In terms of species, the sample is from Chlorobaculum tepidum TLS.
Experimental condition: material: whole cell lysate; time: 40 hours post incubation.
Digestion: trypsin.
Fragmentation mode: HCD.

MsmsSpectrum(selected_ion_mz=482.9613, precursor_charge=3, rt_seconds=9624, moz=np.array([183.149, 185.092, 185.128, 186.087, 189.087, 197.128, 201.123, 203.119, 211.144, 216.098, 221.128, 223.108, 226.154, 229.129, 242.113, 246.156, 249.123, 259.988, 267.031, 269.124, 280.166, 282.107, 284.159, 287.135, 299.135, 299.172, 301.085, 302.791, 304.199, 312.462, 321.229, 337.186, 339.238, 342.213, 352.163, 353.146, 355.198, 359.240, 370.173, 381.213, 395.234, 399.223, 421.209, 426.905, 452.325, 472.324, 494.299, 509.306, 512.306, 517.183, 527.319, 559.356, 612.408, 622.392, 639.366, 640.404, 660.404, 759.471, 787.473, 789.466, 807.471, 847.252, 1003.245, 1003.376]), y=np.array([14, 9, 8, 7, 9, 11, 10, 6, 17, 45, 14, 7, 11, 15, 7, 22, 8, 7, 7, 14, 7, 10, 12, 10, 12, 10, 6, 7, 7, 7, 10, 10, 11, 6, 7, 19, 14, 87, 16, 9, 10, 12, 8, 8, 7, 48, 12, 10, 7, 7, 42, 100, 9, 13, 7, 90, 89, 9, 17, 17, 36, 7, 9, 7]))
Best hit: KPLSTIFTSIIAR 0.99
Modified residues: none; Molecular formula: C67H115N17O18; Monoisotopic mass: 1445.8606 Da; Mass error: +1.0 ppm; Explained intensity: 68%; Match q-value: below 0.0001; Protein: Glycosyl transferase (CT0219, Q8KFV2); Protein positions: 75-87; Precursor neutral mass: 1445.862 Da; Residues the ladder does not order: K1-P2, S4-T5, A12-R13
Fragment annotation: 559.356: y5; 640.404: b6; 660.404: y6; 359.240: y3; 472.324: y4; 527.319: b5; 807.471: y7; 246.156: y2; 789.466: y7-H2O; 787.473: b7; 211.144: PL internal; 229.129: y2-NH3; 183.149: PL-CO internal; 221.128: FT-CO internal; 622.392: b6-H2O; 399.223: PLST internal; 339.238: b3; 226.154: b2; 321.229: b3-H2O; 395.234: y7-H2O²⁺; 201.123: LS internal; 509.306: b5-H2O; 189.087: ST internal; 612.408: a6; 759.471: a7; 249.123: FT internal; 185.128: IA internal; 512.306: PLSTI internal; 342.213: y3-NH3